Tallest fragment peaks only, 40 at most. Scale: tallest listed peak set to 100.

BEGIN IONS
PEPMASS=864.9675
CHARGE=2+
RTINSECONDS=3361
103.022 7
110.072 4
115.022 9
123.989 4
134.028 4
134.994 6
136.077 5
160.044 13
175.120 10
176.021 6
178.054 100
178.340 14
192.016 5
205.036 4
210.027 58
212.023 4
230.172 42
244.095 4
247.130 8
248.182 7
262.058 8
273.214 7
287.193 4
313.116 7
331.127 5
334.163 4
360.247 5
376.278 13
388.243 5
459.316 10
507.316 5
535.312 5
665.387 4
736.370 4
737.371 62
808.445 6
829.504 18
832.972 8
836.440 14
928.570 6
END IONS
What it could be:
- (tmt)-GTFSDVPSSVM(ox)K(tmt), probability 0.95
Modifications: a TMT 6/10/11-plex tag on the N-terminus, oxidation on M11 and a TMT 6/10/11-plex tag on K12
Calculated monoisotopic mass: 1727.9170 Da
Share of listed intensity explained: 40%
Backbone bonds with an ion: 6 of 11
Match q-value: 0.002
Observed mass: 1727.920 Da
Order not fixed by the main ion series: S4-D5, P7-M11
Annotated peaks:
376.28 y1+
287.19 b1+
388.24 b2+
535.31 b3+
737.37 b5+
836.44 b6+
459.32 y2-CH4SO+
829.50 y6-CH4SO+
928.57 y7-CH4SO+
360.25 a2+
507.32 a3+
808.45 a6+
832.97 parent-CH4SO++
230.17 intact tag

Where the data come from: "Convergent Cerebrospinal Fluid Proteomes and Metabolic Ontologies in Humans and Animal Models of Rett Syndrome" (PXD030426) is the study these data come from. The study covers Homo sapiens and Rattus norvegicus. Protease: trypsin. Mass spectrometer: Orbitrap Fusion Lumos. Fragmentation method: HCD.